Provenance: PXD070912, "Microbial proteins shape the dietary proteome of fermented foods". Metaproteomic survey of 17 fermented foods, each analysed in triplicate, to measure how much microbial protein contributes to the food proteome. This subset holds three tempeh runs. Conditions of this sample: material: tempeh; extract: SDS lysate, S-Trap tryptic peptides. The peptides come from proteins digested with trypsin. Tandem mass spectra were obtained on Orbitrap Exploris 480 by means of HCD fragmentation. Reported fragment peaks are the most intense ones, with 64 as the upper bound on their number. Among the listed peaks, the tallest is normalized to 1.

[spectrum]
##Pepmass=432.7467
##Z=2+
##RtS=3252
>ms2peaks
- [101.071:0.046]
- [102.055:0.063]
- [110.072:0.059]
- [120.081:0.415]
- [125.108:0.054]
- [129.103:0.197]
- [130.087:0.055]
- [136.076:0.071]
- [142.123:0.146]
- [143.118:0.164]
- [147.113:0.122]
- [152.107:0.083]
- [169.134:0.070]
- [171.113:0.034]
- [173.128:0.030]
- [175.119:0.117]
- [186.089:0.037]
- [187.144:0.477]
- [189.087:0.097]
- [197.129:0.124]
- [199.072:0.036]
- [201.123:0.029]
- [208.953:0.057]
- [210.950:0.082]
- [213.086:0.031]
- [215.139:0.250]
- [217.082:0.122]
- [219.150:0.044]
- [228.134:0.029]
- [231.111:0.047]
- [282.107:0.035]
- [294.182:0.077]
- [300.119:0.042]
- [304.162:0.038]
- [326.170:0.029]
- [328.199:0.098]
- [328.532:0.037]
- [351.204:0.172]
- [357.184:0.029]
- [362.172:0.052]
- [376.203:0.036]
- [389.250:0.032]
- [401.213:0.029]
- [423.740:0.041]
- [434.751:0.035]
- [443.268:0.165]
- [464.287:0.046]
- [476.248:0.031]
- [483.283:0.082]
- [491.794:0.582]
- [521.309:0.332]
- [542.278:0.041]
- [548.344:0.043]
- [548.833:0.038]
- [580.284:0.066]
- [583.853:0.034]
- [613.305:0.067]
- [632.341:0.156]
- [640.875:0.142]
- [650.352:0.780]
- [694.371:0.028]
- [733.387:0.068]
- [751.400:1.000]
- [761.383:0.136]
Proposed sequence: LTEGLGFK, 99%
PTMs: none
Formula: C40H65N9O12
Calculated mass: 863.4753 Da
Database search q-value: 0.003
Order taken from the database: none
Peak identities: 102.055 -> immonium E, 120.081 -> immonium F, 129.103 -> y1-H2O+, 130.087 -> y1-NH3+, 143.118 -> int GL-CO, 147.113 -> y1+, 171.113 -> int GL, 187.144 -> a2+, 197.129 -> b2-H2O+, 215.139 -> b2+, 228.134 -> int GLG, 294.182 -> y2+, 326.170 -> b3-H2O+, 351.204 -> y3+, 376.203 -> y7++, 423.740 -> p-H2O++, 464.287 -> y4+, 521.309 -> y5+, 632.341 -> y6-H2O+, 650.352 -> y6+, 733.387 -> y7-H2O+, 751.400 -> y7+